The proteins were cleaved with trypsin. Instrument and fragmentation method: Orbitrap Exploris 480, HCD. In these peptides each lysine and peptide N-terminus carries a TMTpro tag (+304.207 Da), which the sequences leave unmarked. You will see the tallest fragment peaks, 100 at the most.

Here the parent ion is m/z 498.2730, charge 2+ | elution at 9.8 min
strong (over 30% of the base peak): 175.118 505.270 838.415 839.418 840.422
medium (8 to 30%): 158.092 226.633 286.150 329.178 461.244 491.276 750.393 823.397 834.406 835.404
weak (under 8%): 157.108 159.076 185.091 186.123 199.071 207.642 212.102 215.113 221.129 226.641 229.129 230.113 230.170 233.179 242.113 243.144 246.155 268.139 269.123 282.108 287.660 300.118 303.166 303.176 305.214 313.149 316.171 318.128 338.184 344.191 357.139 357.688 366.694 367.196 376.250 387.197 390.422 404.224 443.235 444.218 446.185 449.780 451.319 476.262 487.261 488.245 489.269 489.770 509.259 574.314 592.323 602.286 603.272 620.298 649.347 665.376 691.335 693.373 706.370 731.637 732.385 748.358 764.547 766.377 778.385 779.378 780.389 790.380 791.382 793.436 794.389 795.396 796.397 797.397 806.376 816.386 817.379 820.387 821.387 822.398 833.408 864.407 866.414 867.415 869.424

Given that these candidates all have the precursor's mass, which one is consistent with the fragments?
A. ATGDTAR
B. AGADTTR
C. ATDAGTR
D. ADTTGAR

D

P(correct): 0.99
Labelled peaks:
y1-H2O 157.108
y1-NH3 158.092
y1 175.118
int TGA-H2O 212.102
y2-NH3 229.129
int TGA 230.113
y2 246.155
y3-NH3 286.150
int DTT-H2O 300.118
y3 303.176
tag ion 305.214
int DTT 318.128
b1 376.250
y4-NH3 387.197
y4 404.224
y5-H2O 487.261
y5-NH3 488.245
prec-H2O++ 489.269
prec-H2O++ M+1 489.770
b2 491.276
y5 505.270
b3-H2O 574.314
b3 592.323
y6-H2O 602.286
y6-NH3 603.272
y6 620.298
a4 665.376
b4 693.373
b5-H2O 732.385
b5 750.393